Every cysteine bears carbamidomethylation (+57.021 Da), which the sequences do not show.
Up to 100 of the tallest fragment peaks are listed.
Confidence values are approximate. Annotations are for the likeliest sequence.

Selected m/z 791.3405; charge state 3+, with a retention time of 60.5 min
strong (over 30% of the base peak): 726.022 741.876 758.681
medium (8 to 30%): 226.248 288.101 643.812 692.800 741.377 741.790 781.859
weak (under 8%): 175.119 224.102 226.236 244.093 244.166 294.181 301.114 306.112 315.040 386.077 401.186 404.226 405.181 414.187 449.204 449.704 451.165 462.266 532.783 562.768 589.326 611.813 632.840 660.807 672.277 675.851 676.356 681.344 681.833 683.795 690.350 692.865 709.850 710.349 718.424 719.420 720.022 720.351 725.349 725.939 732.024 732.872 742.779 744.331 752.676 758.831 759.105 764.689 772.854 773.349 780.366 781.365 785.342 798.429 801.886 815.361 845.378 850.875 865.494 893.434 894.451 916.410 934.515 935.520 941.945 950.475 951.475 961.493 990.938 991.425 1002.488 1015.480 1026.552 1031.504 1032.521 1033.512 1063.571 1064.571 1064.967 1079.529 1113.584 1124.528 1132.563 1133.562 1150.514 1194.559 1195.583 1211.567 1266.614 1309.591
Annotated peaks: 294.181 is y2, 672.277 is y5, 744.331 is b7, 845.378 is b8, 916.410 is b9, 1150.514 is b11, 850.875 is b16 2+, 449.204 is y7-H3PO4 2+, 1124.528 is y10-H3PO4, 562.768 is y10-H3PO4 2+, 1211.567 is y11-H3PO4, 414.187 is b8-H2O 2+, 449.704 is b9-H2O 2+, 801.886 is b16-H3PO4 2+, 990.938 is b19-H3PO4 2+, 758.681 is p-H3PO4 3+, 785.342 is p-H2O 3+
Best candidate: RNEEGASTAFSGGLS(ph)RPNS(ph)FK [90%]
PTMs: phosphorylation on S15 and phosphorylation on S19; Theoretical neutral mass: 2370.9995 Da; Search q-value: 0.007; Precursor neutral mass: 2371.000 Da; Stretches of unproven order: R1-S7, F10-S11, G12-R16, P17-S19, F20-K21

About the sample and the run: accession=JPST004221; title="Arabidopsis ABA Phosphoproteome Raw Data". Sample organism: Arabidopsis thaliana. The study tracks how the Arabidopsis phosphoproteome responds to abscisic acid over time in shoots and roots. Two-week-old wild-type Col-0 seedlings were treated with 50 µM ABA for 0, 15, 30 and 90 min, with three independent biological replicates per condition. Sample conditions: strain: Col-0; genotype: wild type; material: root; treatment: abscisic acid (ABA); dose: 50 µM; time: 0 min; extract: phosphopeptide enrichment (HAMMOC). Protease used: trypsin. Note that the data were acquired on Q Exactive with HCD fragmentation.